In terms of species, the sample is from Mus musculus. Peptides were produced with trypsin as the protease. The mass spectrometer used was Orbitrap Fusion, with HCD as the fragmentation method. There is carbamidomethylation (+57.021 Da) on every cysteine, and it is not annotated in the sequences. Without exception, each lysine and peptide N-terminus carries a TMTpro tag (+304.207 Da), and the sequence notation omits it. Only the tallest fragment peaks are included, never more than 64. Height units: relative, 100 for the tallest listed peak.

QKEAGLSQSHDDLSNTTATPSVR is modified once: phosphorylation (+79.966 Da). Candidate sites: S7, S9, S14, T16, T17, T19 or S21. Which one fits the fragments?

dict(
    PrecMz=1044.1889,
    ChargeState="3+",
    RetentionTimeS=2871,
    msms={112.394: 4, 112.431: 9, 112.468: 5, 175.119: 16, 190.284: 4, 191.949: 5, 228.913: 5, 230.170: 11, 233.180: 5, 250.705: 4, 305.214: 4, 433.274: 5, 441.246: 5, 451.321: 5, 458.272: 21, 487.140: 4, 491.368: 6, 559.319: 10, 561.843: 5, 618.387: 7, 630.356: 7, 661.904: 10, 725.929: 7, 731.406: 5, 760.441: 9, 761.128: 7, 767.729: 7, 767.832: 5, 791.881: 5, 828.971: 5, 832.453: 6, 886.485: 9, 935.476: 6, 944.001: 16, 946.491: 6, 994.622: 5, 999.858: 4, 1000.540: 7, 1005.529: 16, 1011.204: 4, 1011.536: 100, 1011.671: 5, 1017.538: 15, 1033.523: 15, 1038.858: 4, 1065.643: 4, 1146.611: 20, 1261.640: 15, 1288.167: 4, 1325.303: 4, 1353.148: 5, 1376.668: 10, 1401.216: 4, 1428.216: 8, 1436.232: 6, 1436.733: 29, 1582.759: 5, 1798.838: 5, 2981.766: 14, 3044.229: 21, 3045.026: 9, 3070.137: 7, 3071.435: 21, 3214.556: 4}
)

The site is S9, that is, QKEAGLSQS(ph)HDDLSNTTATPSVR. The signal assigned to b7^2 at 661.904 and b8^2 at 725.929 is compatible with S9 and not with S7. For y10 at 1033.523, y11 at 1146.611 and y12 at 1261.640, S9 gives a match and placement on S14 gives none. y10 at 1033.523, y11 at 1146.611 and y12 at 1261.640 will fit S9 but will not fit T16.

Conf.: very strong
Assignments:
  175.119 y1
  458.272 y4
  559.319 y5
  630.356 y6
  731.406 y7
  832.453 y8
  946.491 y9
  1033.523 y10
  1146.611 y11
  1261.640 y12
  1376.668 y13
  433.274 b1
  994.622 b3
  561.843 b5^2
  618.387 b6^2
  661.904 b7^2
  725.929 b8^2
  935.476 b11^2
  441.246 y4-NH3
  1582.759 y15-H3PO4
  791.881 y15-H3PO4^2
  760.441 b9-H3PO4^2
  828.971 b10-H3PO4^2
  886.485 b11-H3PO4^2
  944.001 b12-H3PO4^2
  1000.540 b13-H3PO4^2
  1288.167 b19-H3PO4^2
  1011.536 precursor-H3PO4^3
  305.214 whole tag